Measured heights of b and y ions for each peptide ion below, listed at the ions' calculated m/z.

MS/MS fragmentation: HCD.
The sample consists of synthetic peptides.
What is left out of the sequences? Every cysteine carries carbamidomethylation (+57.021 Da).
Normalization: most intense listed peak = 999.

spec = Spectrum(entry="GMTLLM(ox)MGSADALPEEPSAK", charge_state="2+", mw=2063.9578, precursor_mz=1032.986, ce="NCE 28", masses=[1663.738, 1662.771, 1549.687, 1402.652, 1308.600, 1271.611, 1214.590, 1195.516, 1127.558, 1124.479, 1056.521, 1009.452, 941.494, 938.414, 888.431, 870.457, 851.382, 831.889, 794.361, 775.347, 757.373, 663.320, 660.320, 531.277, 516.285, 402.235, 290.117, 147.113], heights=[20, 30, 90, 150, 70, 260, 110, 50, 100, 10, 130, 20, 100, 30, 20, 130, 30, 20, 50, 30, 999, 80, 20, 80, 50, 400, 110, 20], ion=["b16", "y16", "y15", "y14", "b13", "y13", "y12", "b12", "y11", "b11", "y10", "b10", "y9", "b9", "y17(2+)", "y8", "b8", "y16(2+)", "b7", "y15(2+)", "y7", "b6", "y6", "y5", "b5", "y4", "b3", "y1"])

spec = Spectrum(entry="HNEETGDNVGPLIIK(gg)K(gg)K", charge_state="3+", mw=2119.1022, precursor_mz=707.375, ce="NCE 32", masses=[1263.560, 1223.783, 1124.715, 1067.693, 1053.423, 996.402, 970.641, 897.333, 857.557, 783.290, 744.473, 668.263, 632.284, 631.389, 612.395, 611.242, 575.742, 562.861, 534.350, 527.215, 510.194, 498.704, 449.170, 429.282, 392.149, 389.251, 381.152, 372.740, 252.109, 147.113], heights=[60, 30, 539, 440, 500, 230, 170, 999, 500, 420, 759, 70, 20, 549, 40, 140, 50, 120, 320, 50, 220, 100, 50, 30, 20, 340, 80, 30, 200, 60], ion=["b12", "y9", "y8", "y7", "b10", "b9", "y6", "b8", "y5", "b7", "y4", "b6", "b12(2+)", "y3", "y9(2+)", "b5", "b11(2+)", "y8(2+)", "y7(2+)", "b10(2+)", "b4", "b9(2+)", "b8(2+)", "y5(2+)", "b7(2+)", "y2", "b3", "y4(2+)", "b2", "y1"])

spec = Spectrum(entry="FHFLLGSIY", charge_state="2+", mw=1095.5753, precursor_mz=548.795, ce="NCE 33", masses=[915.509, 802.425, 715.393, 658.371, 545.287, 432.203, 295.165, 285.135, 182.081], heights=[60, 519, 190, 360, 360, 539, 130, 410, 999], ion=["b8", "b7", "b6", "b5", "b4", "b3", "y2", "b2", "y1"])

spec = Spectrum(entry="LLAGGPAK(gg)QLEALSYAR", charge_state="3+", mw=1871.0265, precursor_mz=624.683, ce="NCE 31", masses=[1292.696, 1050.558, 922.499, 879.979, 823.436, 822.483, 809.415, 787.918, 759.407, 730.896, 680.373, 646.852, 609.336, 496.251, 412.255, 409.219, 298.213, 246.156, 227.175, 175.119], heights=[80, 380, 360, 140, 999, 40, 539, 230, 270, 470, 490, 100, 290, 420, 30, 120, 60, 40, 470, 80], ion=["y10", "y9", "y8", "y16(2+)", "y15(2+)", "b8", "y7", "y14(2+)", "y13(2+)", "y12(2+)", "y6", "y10(2+)", "y5", "y4", "b5", "y3", "b3", "y2", "b2", "y1"])

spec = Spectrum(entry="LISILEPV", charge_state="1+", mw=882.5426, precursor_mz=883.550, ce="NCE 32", masses=[669.418, 540.376, 427.292, 344.182, 314.207, 227.175, 215.139, 118.086], heights=[90, 130, 539, 50, 999, 450, 809, 100], ion=["b6", "b5", "b4", "y3", "b3", "b2", "y2", "y1"])

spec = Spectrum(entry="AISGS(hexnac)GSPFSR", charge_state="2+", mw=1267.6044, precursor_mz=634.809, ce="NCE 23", masses=[1084.491, 997.458, 940.437, 650.326, 593.304, 542.749, 506.272, 329.182, 272.160, 185.128], heights=[410, 130, 30, 380, 170, 40, 400, 30, 250, 999], ion=["y9", "y8", "y7", "y6", "y5", "y9(2+)", "y4", "b4", "b3", "b2"])

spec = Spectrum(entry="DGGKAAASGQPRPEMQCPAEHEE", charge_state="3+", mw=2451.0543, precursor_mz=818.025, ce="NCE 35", masses=[1130.424, 1096.549, 1047.952, 1019.957, 1012.433, 976.915, 955.436, 941.396, 897.880, 871.391, 843.396, 805.340, 791.376, 727.346, 711.294, 661.826, 658.315, 614.242, 597.305, 571.283, 548.778, 543.205, 500.246, 429.209, 422.201, 414.162, 358.172, 277.103, 230.077, 173.056, 148.060], heights=[30, 30, 290, 80, 270, 180, 60, 140, 70, 150, 50, 90, 120, 60, 300, 40, 40, 40, 20, 100, 40, 170, 240, 549, 30, 999, 280, 60, 90, 130, 40], ion=["y9", "b12", "y19(2+)", "b20(2+)", "y18(2+)", "y17(2+)", "b19(2+)", "y16(2+)", "y15(2+)", "b17(2+)", "b10", "y13(2+)", "b16(2+)", "b15(2+)", "y6", "b14(2+)", "b8", "y5", "b13(2+)", "b7", "b12(2+)", "y4", "b6", "b5", "b10(2+)", "y3", "b4", "y2", "b3", "b2", "y1"])

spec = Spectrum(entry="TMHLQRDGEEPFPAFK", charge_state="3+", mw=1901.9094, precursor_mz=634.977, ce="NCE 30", masses=[1197.532, 1068.489, 901.438, 878.909, 835.918, 805.375, 769.856, 767.398, 721.330, 710.846, 706.392, 647.796, 646.817, 599.269, 534.748, 483.238, 462.271, 370.154, 365.218, 353.700, 294.181, 233.095, 147.113], heights=[104, 21, 21, 21, 999, 187, 104, 978, 478, 458, 312, 291, 83, 437, 146, 208, 437, 437, 21, 83, 333, 104, 271], ion=["b10", "b9", "y15(2+)", "b15(2+)", "y14(2+)", "b14(2+)", "b13(2+)", "b6", "b12(2+)", "y12(2+)", "y6", "b11(2+)", "y11(2+)", "b10(2+)", "b9(2+)", "b4", "y4", "b3", "y3", "y6(2+)", "y2", "b2", "y1"])

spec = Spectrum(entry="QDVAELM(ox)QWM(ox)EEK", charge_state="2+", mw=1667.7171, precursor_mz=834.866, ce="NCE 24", masses=[1425.639, 1326.570, 1255.533, 1126.491, 1013.407, 866.371, 803.360, 738.313, 713.323, 663.789, 656.325, 563.749, 552.233, 543.241, 414.198, 405.198, 343.161, 276.155, 244.093, 147.113], heights=[288, 999, 845, 999, 960, 461, 442, 480, 192, 269, 173, 135, 327, 173, 327, 230, 826, 192, 711, 288], ion=["y11", "y10", "y9", "y8", "y7", "y6", "b7", "y5", "y11(2+)", "y10(2+)", "b6", "y8(2+)", "y4", "b5", "b4", "y3", "b3", "y2", "b2", "y1"])